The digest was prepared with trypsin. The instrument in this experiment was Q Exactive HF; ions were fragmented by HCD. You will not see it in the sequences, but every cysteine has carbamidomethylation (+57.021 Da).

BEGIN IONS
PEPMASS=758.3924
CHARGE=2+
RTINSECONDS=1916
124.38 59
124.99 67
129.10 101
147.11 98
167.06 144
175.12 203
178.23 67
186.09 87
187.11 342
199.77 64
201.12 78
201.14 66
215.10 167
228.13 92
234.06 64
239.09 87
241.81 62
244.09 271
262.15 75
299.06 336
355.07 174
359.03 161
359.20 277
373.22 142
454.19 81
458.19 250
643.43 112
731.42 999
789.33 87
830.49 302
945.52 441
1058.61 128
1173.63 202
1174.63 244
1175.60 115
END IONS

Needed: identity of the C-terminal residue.
R = arginine.

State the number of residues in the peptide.
13 amino acid residues.

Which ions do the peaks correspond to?
- 175.12: y1
- 187.11: a2
- 215.10: b2
- 228.13: internal VQ
- 244.09: internal QD
- 262.15: y2
- 359.20: y3
- 373.22: internal PFK
- 458.19: b4
- 731.42: y6
- 830.49: y7
- 945.52: y8
- 1058.61: y9
- 1173.63: y10
- 1174.63: y10 iso1

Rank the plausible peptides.
DVQDIDVPFKPSR
Conf.: 99%

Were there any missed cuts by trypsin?
Zero.